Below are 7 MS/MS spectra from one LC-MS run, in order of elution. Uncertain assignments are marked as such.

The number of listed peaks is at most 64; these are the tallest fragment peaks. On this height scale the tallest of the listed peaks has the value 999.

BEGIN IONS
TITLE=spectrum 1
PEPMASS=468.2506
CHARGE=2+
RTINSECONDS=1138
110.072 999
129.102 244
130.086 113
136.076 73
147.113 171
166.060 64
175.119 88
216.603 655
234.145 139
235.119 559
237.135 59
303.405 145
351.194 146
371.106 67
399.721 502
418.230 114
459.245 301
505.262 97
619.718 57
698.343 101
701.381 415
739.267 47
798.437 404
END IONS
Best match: HPPVSPSSK (almost certain)
PTMs: none; Calculated mass: 934.4872 Da; Error: -0.6 ppm; Matched intensity: 76%; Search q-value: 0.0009; Residues whose order the peaks leave open: P3-V4, P6-S7
Fragment matches:
imm(H) 110.072
y1-H2O 129.102
y1-NH3 130.086
y1 147.113
y2 234.145
b2 235.119
y7 2+ 351.194
y8 2+ 399.721
y4 418.230
precursor-H2O 2+ 459.245
y5 505.262
y7 701.381
y8 798.437

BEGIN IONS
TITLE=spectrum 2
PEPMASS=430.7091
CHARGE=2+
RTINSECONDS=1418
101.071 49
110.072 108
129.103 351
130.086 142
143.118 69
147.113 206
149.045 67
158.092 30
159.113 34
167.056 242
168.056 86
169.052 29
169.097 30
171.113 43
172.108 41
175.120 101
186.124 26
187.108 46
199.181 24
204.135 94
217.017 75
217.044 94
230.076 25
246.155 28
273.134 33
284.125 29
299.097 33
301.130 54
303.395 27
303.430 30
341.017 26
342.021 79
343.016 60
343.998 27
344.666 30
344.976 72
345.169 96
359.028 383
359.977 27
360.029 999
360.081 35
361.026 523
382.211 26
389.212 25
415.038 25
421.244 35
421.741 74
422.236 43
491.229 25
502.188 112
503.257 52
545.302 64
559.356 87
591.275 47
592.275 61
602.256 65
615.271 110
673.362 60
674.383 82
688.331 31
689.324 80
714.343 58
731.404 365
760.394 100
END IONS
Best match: QEDLEAR (more likely than not)
Fragment matches:
a1 101.071
y1-NH3 158.092
y1 175.120
y2 246.155
b5 615.271
y6-H2O 714.343

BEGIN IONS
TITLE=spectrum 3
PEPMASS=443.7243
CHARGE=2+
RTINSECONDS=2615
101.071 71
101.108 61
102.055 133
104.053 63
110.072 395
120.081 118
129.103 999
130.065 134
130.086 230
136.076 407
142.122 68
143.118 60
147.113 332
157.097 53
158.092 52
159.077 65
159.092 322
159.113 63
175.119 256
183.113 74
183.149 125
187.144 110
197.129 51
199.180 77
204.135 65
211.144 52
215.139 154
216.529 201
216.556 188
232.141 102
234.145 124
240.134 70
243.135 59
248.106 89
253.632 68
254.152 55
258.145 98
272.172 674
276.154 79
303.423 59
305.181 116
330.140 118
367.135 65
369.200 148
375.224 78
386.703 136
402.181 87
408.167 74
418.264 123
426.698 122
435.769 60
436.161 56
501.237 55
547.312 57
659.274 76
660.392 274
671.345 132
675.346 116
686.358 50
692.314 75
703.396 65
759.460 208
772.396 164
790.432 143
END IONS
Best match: TGVQDNPR (highly likely)
PTMs: none; Calculated mass: 885.4304 Da; Error: +4.1 ppm; Matched intensity: 15%; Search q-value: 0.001; Residues whose order the peaks leave open: T1-G2, Q4-D5
Fragment matches:
imm(Q) 101.071
y1-NH3 158.092
b2 159.077
y1 175.119
b3-H2O 240.134
b3 258.145
y2 272.172
b5 501.237

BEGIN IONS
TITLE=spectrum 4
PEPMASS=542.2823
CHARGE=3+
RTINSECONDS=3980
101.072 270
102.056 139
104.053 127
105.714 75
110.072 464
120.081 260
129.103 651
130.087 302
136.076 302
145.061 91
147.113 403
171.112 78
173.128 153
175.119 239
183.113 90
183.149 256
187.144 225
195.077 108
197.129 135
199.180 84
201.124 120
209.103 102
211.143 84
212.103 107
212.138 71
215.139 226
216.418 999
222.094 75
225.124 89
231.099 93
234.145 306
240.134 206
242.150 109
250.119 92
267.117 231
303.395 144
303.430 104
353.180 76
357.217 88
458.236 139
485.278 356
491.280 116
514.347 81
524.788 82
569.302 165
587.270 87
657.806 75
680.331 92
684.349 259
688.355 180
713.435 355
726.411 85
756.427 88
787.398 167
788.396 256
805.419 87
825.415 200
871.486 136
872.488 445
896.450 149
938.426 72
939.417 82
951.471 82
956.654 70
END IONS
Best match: GSLTEGALAHSGNPVSK (almost certain)
PTMs: none; Calculated mass: 1623.8216 Da; Error: +2.1 ppm; Matched intensity: 31%; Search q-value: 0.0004; Residues whose order the peaks leave open: G1-S2, T4-E5, G6-L8, S11-V15
Fragment matches:
imm(E) 102.056
imm(H) 110.072
y1-H2O 129.103
y1-NH3 130.087
b2 145.061
y1 147.113
y2 234.145
b3-H2O 240.134
internal-GAL 242.150
y12 2+ 569.302
y14 2+ 684.349
y7 688.355
y8 825.415
y9 896.450

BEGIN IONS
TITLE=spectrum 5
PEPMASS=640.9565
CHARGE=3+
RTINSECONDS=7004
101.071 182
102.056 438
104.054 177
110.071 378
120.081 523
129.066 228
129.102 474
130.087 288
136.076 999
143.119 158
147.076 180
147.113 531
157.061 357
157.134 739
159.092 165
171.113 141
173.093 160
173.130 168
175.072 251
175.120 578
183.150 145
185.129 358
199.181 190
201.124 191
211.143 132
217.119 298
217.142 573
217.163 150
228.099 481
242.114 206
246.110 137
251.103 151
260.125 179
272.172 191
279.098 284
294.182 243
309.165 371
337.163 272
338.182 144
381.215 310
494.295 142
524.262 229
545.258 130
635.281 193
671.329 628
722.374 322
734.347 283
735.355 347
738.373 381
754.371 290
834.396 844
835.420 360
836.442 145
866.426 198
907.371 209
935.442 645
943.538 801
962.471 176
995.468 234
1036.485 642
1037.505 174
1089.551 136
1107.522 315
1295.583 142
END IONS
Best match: ALYDYDGQEQDELSFK (almost certain)
PTMs: none; Calculated mass: 1919.8425 Da; Error: +2.7 ppm; Matched intensity: 32%; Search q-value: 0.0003; Residues whose order the peaks leave open: A1-L2, Y3-Y5, D6-Q8, D11-E12
Fragment matches:
imm(Q) 101.071
imm(E) 102.056
imm(F) 120.081
y1-H2O 129.102
y1-NH3 130.087
imm(Y) 136.076
y1 147.113
a2 157.134
b2 185.129
y2 294.182
y3 381.215
y4 494.295
precursor-NH3 3+ 635.281
y6 738.373
y7 866.426
y8 995.468
y11 1295.583
Probable co-eluting peptide: SSATTYFWYR, charge 2, m/z 641.30; its peaks: b2 175.072, y1 175.120, b3 246.110, y2 338.182, y3 524.262, y4 671.329, y5 834.396, y6 935.442, y7 1036.485, y8 1107.522

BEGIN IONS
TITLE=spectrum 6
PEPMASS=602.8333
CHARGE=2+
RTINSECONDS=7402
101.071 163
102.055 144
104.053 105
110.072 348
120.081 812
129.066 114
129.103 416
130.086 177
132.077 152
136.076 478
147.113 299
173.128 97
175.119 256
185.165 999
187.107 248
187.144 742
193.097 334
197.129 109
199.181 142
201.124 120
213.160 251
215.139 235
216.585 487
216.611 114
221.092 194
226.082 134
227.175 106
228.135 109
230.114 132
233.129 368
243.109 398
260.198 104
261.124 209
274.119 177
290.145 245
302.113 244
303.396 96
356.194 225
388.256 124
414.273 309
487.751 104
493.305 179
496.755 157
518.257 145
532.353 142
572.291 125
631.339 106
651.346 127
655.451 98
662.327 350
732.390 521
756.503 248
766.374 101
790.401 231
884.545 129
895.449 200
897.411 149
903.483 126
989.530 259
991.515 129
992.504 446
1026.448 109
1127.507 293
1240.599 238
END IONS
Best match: LVPYTLLDDR (almost certain)
PTMs: none; Calculated mass: 1203.6499 Da; Error: +1.7 ppm; Matched intensity: 26%; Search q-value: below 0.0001; Residues whose order the peaks leave open: L1-V2, L7-D8
Fragment matches:
imm(Y) 136.076
y1 175.119
a2 185.165
b2 213.160
y2 290.145
y8-H2O 2+ 487.751
y8 2+ 496.755
y4 518.257
y5 631.339
y6 732.390
y7 895.449
y8 992.504
Probable co-eluting peptide: VINQILTEMDGMSTKK, charge 3, m/z 603.32; its peaks: y1 147.113, y6 651.346, y7 766.374, y8 897.411, y10 1127.507

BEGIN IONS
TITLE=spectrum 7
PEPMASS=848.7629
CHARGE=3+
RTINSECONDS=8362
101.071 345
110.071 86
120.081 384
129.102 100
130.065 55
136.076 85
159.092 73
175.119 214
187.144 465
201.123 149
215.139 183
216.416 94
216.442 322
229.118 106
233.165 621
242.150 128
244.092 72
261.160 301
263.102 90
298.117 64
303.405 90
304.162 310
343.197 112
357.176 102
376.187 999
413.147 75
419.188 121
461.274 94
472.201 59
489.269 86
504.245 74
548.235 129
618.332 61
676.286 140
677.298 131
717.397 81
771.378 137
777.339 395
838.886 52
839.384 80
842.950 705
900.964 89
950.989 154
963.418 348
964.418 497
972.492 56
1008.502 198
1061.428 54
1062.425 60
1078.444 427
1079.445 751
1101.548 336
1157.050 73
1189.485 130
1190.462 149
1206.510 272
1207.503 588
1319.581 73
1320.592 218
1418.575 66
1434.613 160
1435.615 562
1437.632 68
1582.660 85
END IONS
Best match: TLQWDTDPSVLQLQSDSELGRR (highly likely)
PTMs: none; Calculated mass: 2543.2616 Da; Error: +2.1 ppm; Matched intensity: 22%; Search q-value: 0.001; Residues whose order the peaks leave open: T1-L2, T6-D7, P8-D16, S17-R21
Fragment matches:
imm(Q) 101.071
imm(W) 159.092
y1 175.119
a2 187.144
b2 215.139
b3 343.197
y6 717.397
y15 2+ 842.950
y17 2+ 950.989
y18 2+ 1008.502
y19 2+ 1101.548
y20-NH3 2+ 1157.050
Probable co-eluting peptide: IFDLQDWTQEDER, charge 2, m/z 847.89; its peaks: b2 261.160, y2 304.162, b3 376.187, y3 419.188, b4 489.269, y4 548.235, y5 676.286, y6 777.339, y7 963.418, y8 1078.444, y10 1319.581, y11 1434.613

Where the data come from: Species of origin: Homo sapiens. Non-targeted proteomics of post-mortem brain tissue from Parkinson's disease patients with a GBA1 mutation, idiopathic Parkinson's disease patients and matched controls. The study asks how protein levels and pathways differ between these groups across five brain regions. Tissue lysed in 5% SDS, S-Trap digestion with trypsin, nanoUPLC C18 (T3 HSS) 150 min gradient, Q Exactive HFX, data-dependent acquisition Top20. Enzyme: trypsin. Fragmentation method: HCD.